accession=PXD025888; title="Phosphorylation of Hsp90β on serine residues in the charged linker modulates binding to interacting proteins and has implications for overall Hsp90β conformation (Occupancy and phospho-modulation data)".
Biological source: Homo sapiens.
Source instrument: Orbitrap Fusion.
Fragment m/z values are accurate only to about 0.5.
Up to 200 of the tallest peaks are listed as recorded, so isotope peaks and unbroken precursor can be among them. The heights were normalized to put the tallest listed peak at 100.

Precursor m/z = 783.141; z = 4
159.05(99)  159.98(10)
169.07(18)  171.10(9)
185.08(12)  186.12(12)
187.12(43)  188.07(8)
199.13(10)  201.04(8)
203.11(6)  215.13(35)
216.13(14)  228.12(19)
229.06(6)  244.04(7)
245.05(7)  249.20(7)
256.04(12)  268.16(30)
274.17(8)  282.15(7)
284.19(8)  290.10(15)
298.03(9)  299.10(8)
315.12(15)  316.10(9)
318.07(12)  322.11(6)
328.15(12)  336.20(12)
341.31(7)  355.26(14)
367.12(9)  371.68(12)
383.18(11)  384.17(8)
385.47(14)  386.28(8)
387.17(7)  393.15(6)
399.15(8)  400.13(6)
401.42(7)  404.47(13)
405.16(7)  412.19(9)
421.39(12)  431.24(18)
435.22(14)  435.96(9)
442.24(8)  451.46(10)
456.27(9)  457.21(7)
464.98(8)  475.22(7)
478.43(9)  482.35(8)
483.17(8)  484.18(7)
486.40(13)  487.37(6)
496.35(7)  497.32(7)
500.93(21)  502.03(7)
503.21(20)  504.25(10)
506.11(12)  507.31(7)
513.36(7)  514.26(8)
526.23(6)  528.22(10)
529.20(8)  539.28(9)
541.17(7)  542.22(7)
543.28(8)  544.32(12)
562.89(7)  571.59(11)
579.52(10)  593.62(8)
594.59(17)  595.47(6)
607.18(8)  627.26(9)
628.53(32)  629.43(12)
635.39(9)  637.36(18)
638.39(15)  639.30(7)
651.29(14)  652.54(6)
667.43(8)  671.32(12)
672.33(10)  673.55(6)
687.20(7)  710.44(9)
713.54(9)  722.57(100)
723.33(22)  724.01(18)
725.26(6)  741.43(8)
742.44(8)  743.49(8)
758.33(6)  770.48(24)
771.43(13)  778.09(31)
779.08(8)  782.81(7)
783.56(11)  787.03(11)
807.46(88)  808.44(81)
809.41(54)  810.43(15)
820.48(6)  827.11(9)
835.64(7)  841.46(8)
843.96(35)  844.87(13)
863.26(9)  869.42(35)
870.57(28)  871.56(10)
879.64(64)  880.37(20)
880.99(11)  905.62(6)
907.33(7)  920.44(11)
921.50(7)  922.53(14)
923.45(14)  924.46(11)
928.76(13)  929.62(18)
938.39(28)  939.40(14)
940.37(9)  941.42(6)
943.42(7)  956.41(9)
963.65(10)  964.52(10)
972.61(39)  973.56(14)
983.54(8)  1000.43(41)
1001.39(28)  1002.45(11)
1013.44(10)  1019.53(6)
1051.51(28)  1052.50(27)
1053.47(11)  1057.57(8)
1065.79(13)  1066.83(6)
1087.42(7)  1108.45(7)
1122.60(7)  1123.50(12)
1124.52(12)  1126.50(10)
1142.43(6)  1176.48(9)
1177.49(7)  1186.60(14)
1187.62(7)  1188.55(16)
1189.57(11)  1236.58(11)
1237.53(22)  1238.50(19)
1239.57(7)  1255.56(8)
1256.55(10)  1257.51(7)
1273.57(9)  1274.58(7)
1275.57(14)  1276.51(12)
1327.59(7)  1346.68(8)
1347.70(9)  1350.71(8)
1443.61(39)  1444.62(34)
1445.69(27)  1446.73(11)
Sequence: DK[+8.0142]NHPAVVMWSVANEPASHLESAGYYLK[+8.0142] [0.99]
Calculated mass: 3128.5361 Da; From protein: Beta-glucuronidase (GUSB, P08236); Measured neutral mass: 3128.535 Da
Annotated peaks: immonium W (159.05), y2 (268.16), b6++ (336.20), y7++ (405.16), y3 (431.24), b8++ (435.22), a4 (475.22), b9++ (500.93), b4 (503.21), y9++ (526.23), b11++ (637.36), y5 (651.29), b6 (671.32), b13++ or y13++ (722.57), b14-H2O++ or b7 (770.48), y14++ (787.03), y7 (809.41), y7 isotope (810.43), a8 (841.46), y15++ or b15++ (843.96), b8 (869.42), y16++ (879.64), y8 (938.39), y8 isotope (939.40), y18++ (972.61), b9 (1000.43), b9 isotope (1001.39), y9 (1051.51), b10 (1186.60), b10 isotope (1187.62), y10 (1188.55), y10 isotope (1189.57), b11-H2O (1255.56), b11-NH3 or y23-H2O++ (1256.55), b11 (1273.57), b11 isotope (1274.58), y11 (1275.57), y11 isotope (1276.51), y12 (1346.68), y13 or b13 (1443.61)